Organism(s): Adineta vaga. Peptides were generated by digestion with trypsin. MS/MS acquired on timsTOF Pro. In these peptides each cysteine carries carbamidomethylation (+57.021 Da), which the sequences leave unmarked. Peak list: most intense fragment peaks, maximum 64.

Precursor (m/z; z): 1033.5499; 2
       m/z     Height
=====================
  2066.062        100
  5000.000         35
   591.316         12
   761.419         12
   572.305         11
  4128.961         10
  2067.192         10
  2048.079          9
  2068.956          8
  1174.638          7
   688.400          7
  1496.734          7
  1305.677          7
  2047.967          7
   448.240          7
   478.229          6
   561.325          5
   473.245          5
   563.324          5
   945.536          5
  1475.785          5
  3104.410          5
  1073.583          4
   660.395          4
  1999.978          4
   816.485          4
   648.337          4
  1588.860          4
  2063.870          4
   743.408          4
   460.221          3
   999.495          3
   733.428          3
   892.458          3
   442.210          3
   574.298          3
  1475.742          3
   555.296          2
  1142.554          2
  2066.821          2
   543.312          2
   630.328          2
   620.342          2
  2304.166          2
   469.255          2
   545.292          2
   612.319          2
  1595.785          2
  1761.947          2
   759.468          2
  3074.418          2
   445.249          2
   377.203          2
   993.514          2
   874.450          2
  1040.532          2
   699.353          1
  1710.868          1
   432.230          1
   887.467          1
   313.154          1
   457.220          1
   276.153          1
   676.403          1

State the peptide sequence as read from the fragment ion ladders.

Precursor record: m/z 1033.5499 | charge 2+ | neutral mass 2065.085 Da.

The y series goes from the C-terminus, and its starting value is water plus a proton (19.018):
y2 276.153: +257.135 = a gap that could be A + W, or E + K, or R + T
y3 377.203: +101.050 = T
y4 448.240: +71.037 = A
y5 561.325: +113.085 = L/I
y6 660.395: +99.070 = V
y7 759.468: +99.073 = V
y8 816.485: +57.017 = G
y9 945.536: +129.051 = E
y10 1073.583: +128.047 = Q
y11 1174.638: +101.055 = T
y12 1305.677: +131.039 = M
y14 1475.785: +170.108 = a gap that could be A + V, or G + L/I
y15 1588.860: +113.075 = L/I
Whole peptide (MH+) minus the last y ion: 477.23 = a gap (residues unknown)

The b ions, taken from the N-terminus, build up from a proton (1.007):
b? 478.229: +477.222 = a gap (residues unknown)
b? 591.316: +113.087 = L/I
b? 648.337: +57.021 = G
b? 761.419: +113.082 = L/I
b? 892.458: +131.039 = M
b? 993.514: +101.056 = T

Reading, N- to C-terminus: [gap 477.222]LGLMTQEGVVLAT[gap 257.135] (unresolved stretches are given as masses). Mass does not tell L from I, so L stands for either.

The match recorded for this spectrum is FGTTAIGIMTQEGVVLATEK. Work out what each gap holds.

FGTTA weighs 477.222, for the gap of 477.222.
EK weighs 257.138, for the gap of 257.135.
Total: 2065.077 Da calculated, 2065.085 Da from the precursor.

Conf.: 0.99
Explained peaks: y(2)+ 276.153; y(3)+ 377.203; y(4)+ 448.240; b(5)-H2O+ 460.221; b(5)+ 478.229; y(5)-H2O+ 543.312; y(5)+ 561.325; a(6)+ 563.324; b(6)+ 591.316; a(7)+ 620.342; b(7)-H2O+ 630.328; b(7)+ 648.337; y(6)+ 660.395; a(8)+ 733.428; b(8)-H2O+ 743.408; y(7)+ 759.468; b(8)+ 761.419; y(8)+ 816.485; b(9)-H2O+ 874.450; b(9)+ 892.458; y(9)+ 945.536; b(10)+ 993.514; y(10)+ 1073.583; y(11)+ 1174.638; y(12)+ 1305.677; y(14)+ 1475.785; y(15)+ 1588.860
Looks chimeric with: DMIIVPEMVGCVVGVHQGK, charge 2, m/z 1034.53; its peaks: y(4)+ 469.255; b(4)+ 473.245; y(10)+ 1040.532; y(14)+ 1496.734